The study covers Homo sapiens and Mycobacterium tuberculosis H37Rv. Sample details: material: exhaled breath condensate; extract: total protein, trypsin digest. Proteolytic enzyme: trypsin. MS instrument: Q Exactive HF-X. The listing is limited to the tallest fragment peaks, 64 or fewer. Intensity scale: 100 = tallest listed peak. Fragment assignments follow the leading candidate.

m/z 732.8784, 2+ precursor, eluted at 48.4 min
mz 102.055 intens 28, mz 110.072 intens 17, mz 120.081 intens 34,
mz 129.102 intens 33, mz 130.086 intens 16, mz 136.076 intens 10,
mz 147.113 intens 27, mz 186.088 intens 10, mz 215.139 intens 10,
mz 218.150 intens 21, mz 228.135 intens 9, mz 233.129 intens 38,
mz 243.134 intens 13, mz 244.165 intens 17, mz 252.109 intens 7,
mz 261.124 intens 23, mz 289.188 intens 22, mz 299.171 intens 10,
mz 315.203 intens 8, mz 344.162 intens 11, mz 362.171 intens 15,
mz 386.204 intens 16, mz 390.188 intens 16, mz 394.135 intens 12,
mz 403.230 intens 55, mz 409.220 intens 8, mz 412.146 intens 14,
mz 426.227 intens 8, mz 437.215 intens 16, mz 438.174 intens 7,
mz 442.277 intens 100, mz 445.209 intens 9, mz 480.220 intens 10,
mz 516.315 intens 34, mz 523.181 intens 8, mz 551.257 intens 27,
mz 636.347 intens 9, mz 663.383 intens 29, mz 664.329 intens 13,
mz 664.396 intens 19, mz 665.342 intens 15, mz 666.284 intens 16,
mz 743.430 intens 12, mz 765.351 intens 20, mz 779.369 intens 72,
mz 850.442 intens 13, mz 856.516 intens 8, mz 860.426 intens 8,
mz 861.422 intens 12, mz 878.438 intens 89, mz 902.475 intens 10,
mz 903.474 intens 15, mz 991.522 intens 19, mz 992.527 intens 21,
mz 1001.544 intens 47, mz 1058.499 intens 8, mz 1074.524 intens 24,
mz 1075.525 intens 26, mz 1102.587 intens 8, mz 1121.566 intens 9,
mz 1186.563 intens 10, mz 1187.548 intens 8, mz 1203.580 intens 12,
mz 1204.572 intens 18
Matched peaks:
147.11 → y1 +K
244.17 → y2 +P
315.20 → y3 +A
743.43 → y7
856.52 → y8 +L
129.10 → y1-H2O
130.09 → y1-NH3
1203.58 → b11-H2O
102.06 → imm E
120.08 → imm F
Leading candidate: FANM(ox)ELLESVAPK
Estimated probability: 85%
Not ruled out: PYTTPFVTDPGLR with an M+1 precursor - 5%
Modifications: oxidation on M4
Chemical formula: C65H105N15O21S
Precursor error: +6.3 ppm
Backbone bonds with an ion: 5 of 12
Protein match: UPF0353 protein Rv1481 (Rv1481, P9WFJ7)
Location: 47-59
Protein's organism: Mycobacterium tuberculosis